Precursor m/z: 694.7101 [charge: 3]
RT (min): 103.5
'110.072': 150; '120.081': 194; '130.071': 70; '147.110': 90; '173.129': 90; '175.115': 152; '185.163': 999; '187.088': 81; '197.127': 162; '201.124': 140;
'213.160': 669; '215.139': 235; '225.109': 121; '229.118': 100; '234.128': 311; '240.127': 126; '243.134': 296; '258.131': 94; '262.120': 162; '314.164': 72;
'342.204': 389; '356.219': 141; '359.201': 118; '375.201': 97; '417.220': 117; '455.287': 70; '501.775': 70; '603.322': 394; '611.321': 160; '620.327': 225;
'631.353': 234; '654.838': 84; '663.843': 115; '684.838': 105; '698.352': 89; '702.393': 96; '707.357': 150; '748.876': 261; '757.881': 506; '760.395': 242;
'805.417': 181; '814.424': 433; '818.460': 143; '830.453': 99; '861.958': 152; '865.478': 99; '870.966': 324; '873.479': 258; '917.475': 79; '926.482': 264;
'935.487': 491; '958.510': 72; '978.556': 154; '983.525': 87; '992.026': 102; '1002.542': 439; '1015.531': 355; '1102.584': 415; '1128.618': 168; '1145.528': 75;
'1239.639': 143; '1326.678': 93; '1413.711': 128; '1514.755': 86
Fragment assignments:
m/z 417.220: y3 +QNR
m/z 631.353: y5 +TL
m/z 760.395: y6 +E
m/z 873.479: y7 +L
m/z 1102.584: y9 +TQ
m/z 1239.639: y10 +H
m/z 620.327: y10²⁺
m/z 1326.678: y11 +S
m/z 663.843: y11²⁺
m/z 1413.711: y12 +S
m/z 707.357: y12²⁺
m/z 1514.755: y13 +T
m/z 757.881: y13²⁺
m/z 814.424: y14²⁺ +L
m/z 870.966: y15²⁺ +L
m/z 935.487: y16²⁺ +E
m/z 992.026: y17²⁺ +L
m/z 213.160: b2 +VL
m/z 342.204: b3 +E
m/z 455.287: b4 +L
m/z 983.525: y8-H2O
m/z 611.321: y10-H2O²⁺
m/z 654.838: y11-H2O²⁺
m/z 698.352: y12-H2O²⁺
m/z 748.876: y13-H2O²⁺
m/z 805.417: y14-H2O²⁺
m/z 861.958: y15-H2O²⁺
m/z 926.482: y16-H2O²⁺
m/z 185.163: a2
m/z 197.127: int. LT-H2O
m/z 215.139: int. LT
m/z 243.134: int. LE
m/z 356.219: int. LEL
m/z 110.072: H immonium
Leading candidate: VLELLTSSHTQLETLQNR
Certainty: very high, 99%
Elemental formula: C89H152N26O31
Theoretical neutral mass: 2081.1117 Da
Explained intensity: 66%
Backbone bonds with an ion: 13 of 17
Protein match: Proteasome activator complex subunit 1 (PSME1, A0A8V0XHF1)
Protein positions: 170-187
Species: Gallus gallus
Order not fixed by the main ion series: T10-Q11, T14-L15, Q16-R18
Probable second peptide in the scan: NFLGQQVPFPSR (2+, m/z 695.37): b2 262.120, y3 359.201, b3 375.201, y5 603.322, y6 702.393, y7 830.453, y8 958.510, y9 1015.531, y10 1128.618

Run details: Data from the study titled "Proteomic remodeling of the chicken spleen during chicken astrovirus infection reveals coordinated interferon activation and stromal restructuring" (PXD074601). The origin of the sample is Gallus gallus. Sample conditions: strain: specific-pathogen-free White Leghorn; material: spleen; time: 4 days post-infection. The protein sample was treated with trypsin for digestion. Recorded on Q Exactive.